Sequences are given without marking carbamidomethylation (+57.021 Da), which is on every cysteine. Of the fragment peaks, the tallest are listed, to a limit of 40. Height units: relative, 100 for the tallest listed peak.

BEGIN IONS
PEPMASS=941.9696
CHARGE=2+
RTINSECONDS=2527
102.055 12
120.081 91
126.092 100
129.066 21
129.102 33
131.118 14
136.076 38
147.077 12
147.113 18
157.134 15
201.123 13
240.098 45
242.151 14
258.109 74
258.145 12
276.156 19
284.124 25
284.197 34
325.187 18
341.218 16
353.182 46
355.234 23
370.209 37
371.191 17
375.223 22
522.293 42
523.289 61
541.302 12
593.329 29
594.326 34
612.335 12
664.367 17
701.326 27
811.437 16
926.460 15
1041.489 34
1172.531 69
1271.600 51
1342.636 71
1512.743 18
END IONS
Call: EQLK(+42.01)AVMDDFAAFVEK (near certain)
Molecular formula: C85H131N19O27S | Monoisotopic mass: 1881.9183 Da | Precursor error: +3.4 ppm | Cleavages seen: 14 of 15 | From protein: Albumin (ALB, P02768) | Protein positions: 566-581 | Organism: Homo sapiens | Neutral mass: 1881.925 Da | Residues the ladder does not order: E1-Q2
Annotation: imm K(ac)-NH3 at 126.092 | imm F at 120.081 | b2 at 258.109 | y12 at 1342.636 | y10 at 1172.531 | b4-H2O at 523.289 | y11 at 1271.600 | b3-H2O at 353.182 | b2-H2O at 240.098 | y4 at 522.293 | b5-H2O at 594.326 | int(LK(+42.01)) at 284.197 | y9 at 1041.489 | y1-H2O at 129.102 | y5 at 593.329 | int(LK(+42.01)A) at 355.234 | y3 at 375.223 | y2 at 276.156 | y1 at 147.113 | y13 at 1512.743 | y6 at 664.367 | b3 at 371.191 | y7 at 811.437 | int(K(+42.01)AV) at 341.218 | y8 at 926.460 | int(QL) at 242.151 | y2-H2O at 258.145 | b5 at 612.335 | b4 at 541.302 | a1 at 102.055

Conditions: Origin (species): Homo sapiens. The sample: material: blood plasma; clinical group: obesity; extract: undepleted plasma digest. The protease here was trypsin. MS/MS fragmentation: HCD.